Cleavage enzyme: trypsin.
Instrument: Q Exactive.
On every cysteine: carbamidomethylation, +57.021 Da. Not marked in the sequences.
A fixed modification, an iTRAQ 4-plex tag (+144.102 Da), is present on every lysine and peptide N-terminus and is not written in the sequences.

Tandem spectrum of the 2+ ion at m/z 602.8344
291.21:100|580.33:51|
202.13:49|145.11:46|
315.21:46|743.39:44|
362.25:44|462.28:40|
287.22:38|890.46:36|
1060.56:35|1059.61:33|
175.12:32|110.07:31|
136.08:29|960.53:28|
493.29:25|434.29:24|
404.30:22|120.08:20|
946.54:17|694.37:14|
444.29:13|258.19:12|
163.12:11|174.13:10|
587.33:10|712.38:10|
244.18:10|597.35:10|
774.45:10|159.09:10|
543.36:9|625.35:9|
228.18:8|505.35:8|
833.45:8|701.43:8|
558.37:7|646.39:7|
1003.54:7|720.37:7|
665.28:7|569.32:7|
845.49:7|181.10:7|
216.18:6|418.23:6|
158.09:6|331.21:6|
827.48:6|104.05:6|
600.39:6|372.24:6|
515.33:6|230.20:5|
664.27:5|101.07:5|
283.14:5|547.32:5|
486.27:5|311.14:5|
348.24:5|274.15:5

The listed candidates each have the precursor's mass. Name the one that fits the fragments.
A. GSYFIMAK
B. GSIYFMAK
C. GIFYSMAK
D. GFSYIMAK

C

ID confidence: confident
Peak identities:
immonium M	104.05
immonium F	120.08
immonium Y	136.08
cleaved tag	145.11
a1	174.13
b1	202.13
internal FY-CO	283.14
a2	287.22
y1	291.21
internal FY	311.14
b2	315.21
y2	362.25
a3	434.29
b3	462.28
y3	493.29
y4	580.33
a4	597.35
b4	625.35
b5-H2O	694.37
b5	712.38
y5	743.39
y6	890.46
y7	1003.54